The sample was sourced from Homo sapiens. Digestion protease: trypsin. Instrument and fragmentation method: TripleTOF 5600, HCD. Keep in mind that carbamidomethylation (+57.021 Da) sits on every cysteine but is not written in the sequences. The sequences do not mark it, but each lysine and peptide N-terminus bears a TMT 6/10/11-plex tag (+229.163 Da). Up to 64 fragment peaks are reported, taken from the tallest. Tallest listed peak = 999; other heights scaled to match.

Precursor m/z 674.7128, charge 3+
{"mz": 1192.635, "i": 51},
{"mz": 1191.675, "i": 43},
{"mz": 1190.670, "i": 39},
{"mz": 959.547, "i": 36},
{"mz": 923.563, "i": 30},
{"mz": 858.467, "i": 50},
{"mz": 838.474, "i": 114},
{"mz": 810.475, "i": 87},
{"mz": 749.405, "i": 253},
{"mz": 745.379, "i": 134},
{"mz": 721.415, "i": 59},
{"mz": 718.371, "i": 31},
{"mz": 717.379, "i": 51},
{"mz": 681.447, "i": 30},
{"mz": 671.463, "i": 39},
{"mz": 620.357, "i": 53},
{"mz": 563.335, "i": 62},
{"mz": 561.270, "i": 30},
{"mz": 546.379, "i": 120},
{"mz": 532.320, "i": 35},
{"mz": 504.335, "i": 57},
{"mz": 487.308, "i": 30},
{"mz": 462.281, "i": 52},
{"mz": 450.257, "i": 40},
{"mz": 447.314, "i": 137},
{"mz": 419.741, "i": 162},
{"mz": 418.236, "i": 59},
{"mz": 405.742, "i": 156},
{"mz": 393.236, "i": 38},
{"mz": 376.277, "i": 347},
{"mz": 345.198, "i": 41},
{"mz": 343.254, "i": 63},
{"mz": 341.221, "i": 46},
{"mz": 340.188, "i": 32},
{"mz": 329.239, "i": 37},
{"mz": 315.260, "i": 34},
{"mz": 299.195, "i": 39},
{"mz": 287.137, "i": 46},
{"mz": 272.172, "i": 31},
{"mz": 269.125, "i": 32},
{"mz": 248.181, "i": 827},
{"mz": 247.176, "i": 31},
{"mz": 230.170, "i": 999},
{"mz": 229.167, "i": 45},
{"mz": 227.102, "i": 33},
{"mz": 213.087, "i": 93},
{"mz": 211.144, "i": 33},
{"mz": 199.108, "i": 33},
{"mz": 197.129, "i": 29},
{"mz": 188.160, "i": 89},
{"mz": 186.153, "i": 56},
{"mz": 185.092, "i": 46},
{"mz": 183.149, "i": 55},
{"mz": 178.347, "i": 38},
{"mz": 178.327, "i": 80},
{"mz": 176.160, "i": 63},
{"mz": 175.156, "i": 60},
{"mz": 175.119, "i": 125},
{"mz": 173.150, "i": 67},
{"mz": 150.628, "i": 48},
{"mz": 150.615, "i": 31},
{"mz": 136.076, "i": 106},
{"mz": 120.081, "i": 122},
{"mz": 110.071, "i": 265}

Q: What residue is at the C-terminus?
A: K = lysine.

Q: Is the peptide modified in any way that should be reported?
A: Negative.

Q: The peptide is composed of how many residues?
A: 15 residues long.

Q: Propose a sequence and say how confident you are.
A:
* YGIGEPLESDSVVAK - 0.99

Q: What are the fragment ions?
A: y1 (376.277), y2 (447.314), y3 (546.379), b1 (393.236), b2 (450.257), b3 (563.335), b4 (620.357), b5 (749.405), b7 (959.547), a5 (721.415), immonium Y (136.076), tag ion (230.170)

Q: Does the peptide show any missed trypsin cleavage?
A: Missed sites: 0.